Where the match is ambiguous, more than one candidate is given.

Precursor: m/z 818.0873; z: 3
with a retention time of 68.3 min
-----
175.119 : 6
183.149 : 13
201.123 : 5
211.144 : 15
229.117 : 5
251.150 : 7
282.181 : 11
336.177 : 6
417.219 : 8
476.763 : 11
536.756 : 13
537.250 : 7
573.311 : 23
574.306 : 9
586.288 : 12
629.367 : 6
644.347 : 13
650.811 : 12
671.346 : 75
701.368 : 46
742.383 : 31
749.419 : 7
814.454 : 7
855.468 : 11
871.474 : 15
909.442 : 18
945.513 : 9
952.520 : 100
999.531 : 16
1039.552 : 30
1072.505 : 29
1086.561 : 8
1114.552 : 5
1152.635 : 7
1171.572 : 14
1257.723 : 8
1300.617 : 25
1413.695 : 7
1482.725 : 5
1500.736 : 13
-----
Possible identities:
1) ADGPRPSLDYVELSPLAPSSPQR 0.90
Modified residues: none
Molecular formula: C107H170N30O36
Error: +0.3 ppm
Share of listed intensity explained: 71%
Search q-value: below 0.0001
Protein: TRIO and F-actin-binding protein (Triobp, Q99KW3)
Observed mass: 2451.240 Da
Residues the ladder does not order: A1-D9, P18-Q22
Assignments: y1 = 175.119; PL-CO internal = 183.149; SL internal = 201.123; PL internal = 211.144; LD internal = 229.117; PLA internal = 282.181; y6++ = 336.177; y9++ = 476.763; b10++ = 536.756; b11++ = 586.288; b12++ = 650.811; y6 = 671.346; y7 = 742.383; y8 = 855.468; b9 = 909.442; y9 = 952.520; y10 = 1039.552; b10 = 1072.505; y11 = 1152.635; b11 = 1171.572; b12 = 1300.617; b13 = 1413.695; b14-H2O = 1482.725; b14 = 1500.736

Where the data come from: Species sampled: Mus musculus. Conditions of this sample: material: nuclear extract; extract: GFP-trap immunoprecipitate. The proteins underwent trypsin digestion. Tandem mass spectra were obtained on Q Exactive HF-X by means of HCD fragmentation.